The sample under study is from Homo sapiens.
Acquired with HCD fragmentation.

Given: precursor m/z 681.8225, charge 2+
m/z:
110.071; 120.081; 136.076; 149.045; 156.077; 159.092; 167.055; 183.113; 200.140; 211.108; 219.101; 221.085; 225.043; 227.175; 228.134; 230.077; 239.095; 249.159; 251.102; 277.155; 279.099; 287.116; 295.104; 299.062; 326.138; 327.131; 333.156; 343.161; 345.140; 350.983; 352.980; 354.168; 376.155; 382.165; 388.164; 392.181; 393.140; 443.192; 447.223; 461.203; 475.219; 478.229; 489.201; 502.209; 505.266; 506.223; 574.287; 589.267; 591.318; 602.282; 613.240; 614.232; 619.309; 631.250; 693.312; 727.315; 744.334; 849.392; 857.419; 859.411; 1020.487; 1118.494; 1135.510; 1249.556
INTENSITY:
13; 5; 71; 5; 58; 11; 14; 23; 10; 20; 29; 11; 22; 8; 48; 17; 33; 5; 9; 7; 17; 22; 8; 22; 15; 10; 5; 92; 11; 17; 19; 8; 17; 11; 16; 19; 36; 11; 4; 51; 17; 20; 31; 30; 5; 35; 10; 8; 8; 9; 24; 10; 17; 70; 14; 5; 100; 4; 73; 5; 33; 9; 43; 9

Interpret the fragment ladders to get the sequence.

The neutral mass of the precursor (m/z 681.8225, 2+) is 1361.630 Da.

y series | from C-terminus | start H2O + H+ (19.018):
y1 156.077: +137.059 = H
y2 287.116: +131.039 = M
y3 388.164: +101.048 = T
y4 502.209: +114.045 = N
y5 631.250: +129.041 = E
y6 744.334: +113.084 = L/I
y7 857.419: +113.085 = L/I
y8 1020.487: +163.068 = Y
y9 1135.510: +115.023 = D
y10 1249.556: +114.046 = N
From the last y ion to the intact peptide (MH+): 113.08 = L/I

b-ion ladder, read starting at the N-terminus, from a single proton (1.007):
b2 228.134: +227.127 = a gap that may be A + R, or L/I + N, or Q + V (this step gives no order)
b3 343.161: +115.027 = D
b4 506.223: +163.062 = Y
b5 619.309: +113.086 = L/I

Spectrum assigned to LNDYLIENTMH (calc. 1361.629 Da). Note that the steps do not separate L from I.

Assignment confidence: 99%
Matched peaks:
imm(H) 110.07
imm(Y) 136.08
y1 156.08
a2 200.14
b2-NH3 211.11
int. LI 227.18
b2 228.13
int. ND 230.08
int. YL-CO 249.16
int. DY-CO 251.10
int. YL 277.16
int. DY 279.10
y2 287.12
b3-NH3 326.14
int. ENT-H2O 327.13
b3 343.16
int. ENT 345.14
y3 388.16
int. DYL 392.18
int. NDY 393.14
a4 478.23
b4-NH3 489.20
y4 502.21
int. DYLI 505.27
b4 506.22
a5 591.32
b5-NH3 602.28
y5-H2O 613.24
b5 619.31
y5 631.25
y6-NH3 727.32
y6 744.33
y7 857.42
y8 1020.49
y9-NH3 1118.49
y9 1135.51
y10 1249.56